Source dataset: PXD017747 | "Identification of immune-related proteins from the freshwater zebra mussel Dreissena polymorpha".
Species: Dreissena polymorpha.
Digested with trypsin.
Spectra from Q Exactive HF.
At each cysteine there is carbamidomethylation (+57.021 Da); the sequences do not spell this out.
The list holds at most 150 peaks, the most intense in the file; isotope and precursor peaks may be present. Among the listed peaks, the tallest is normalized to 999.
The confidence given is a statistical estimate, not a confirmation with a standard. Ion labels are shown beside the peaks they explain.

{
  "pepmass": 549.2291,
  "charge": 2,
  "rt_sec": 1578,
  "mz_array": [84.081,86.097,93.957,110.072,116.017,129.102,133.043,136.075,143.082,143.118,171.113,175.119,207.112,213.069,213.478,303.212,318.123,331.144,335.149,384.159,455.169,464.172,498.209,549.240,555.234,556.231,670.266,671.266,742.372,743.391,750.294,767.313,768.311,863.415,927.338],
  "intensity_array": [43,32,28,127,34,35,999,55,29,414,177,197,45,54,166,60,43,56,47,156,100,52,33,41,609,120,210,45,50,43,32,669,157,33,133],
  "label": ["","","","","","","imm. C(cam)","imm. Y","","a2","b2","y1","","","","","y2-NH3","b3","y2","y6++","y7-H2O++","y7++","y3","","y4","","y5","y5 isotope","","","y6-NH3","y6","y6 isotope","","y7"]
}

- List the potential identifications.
  AVCPDGYCR
Assignment confidence: 99%
Not ruled out: none close

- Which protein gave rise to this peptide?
  C-type lectin domain-containing protein (DPMN_099181, A0A9D4R6C1), residues 88 to 96; it is shared, with other genes numbering 6.

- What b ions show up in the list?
  b2 and b3.

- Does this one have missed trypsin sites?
  It has none.